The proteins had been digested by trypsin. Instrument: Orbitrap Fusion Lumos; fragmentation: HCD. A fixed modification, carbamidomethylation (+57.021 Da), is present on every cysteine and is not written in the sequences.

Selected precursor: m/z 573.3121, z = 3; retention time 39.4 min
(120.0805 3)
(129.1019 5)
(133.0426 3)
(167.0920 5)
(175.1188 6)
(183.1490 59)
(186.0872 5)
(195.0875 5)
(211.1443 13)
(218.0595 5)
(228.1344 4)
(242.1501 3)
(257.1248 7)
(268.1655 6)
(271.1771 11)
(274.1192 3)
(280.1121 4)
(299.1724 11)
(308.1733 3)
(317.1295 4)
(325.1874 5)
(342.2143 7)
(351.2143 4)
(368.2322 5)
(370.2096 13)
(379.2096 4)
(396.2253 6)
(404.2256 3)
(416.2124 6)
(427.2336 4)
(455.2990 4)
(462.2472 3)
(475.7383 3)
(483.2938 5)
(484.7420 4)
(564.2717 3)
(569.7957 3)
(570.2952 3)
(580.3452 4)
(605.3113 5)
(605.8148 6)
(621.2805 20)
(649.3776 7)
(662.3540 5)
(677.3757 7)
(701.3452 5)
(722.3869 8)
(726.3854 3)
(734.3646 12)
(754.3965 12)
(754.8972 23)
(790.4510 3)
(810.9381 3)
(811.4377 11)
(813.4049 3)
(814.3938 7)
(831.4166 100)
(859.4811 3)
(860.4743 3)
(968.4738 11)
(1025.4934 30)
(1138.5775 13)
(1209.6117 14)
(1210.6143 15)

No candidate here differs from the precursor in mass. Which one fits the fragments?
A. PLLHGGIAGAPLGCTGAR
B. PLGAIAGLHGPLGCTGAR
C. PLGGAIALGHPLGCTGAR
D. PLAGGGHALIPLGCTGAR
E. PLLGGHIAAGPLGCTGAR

C.

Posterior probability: 0.99
Labelled peaks: 133.0426 (Imm-C(cam)), 167.0920 (internal GH-CO), 175.1188 (y1+), 183.1490 (a2+), 186.0872 (internal GGA), 195.0875 (internal GH), 211.1443 (b2+), 218.0595 (internal GC), 228.1344 (internal LGG), 242.1501 (internal GAI), 268.1655 (b3+), 274.1192 (y5-NH3++), 299.1724 (internal LGGA), 308.1733 (internal LGH), 325.1874 (b4+), 368.2322 (a5+), 379.2096 (internal ALGH), 396.2253 (b5+), 404.2256 (y4+), 416.2124 (y8++), 475.7383 (y9-H2O++), 484.7420 (y9++), 569.7957 (y11++), 570.2952 (y11++ iso1), 580.3452 (b7+), 605.3113 (y12++), 605.8148 (y12++ iso1), 621.2805 (y6+), 734.3646 (y7+), 754.3965 (y16++), 810.9381 (y17++), 813.4049 (y8-H2O+), 814.3938 (y8-NH3+), 831.4166 (y8+), 968.4738 (y9+), 1025.4934 (y10+), 1138.5775 (y11+), 1209.6117 (y12+), 1210.6143 (y12+ iso1)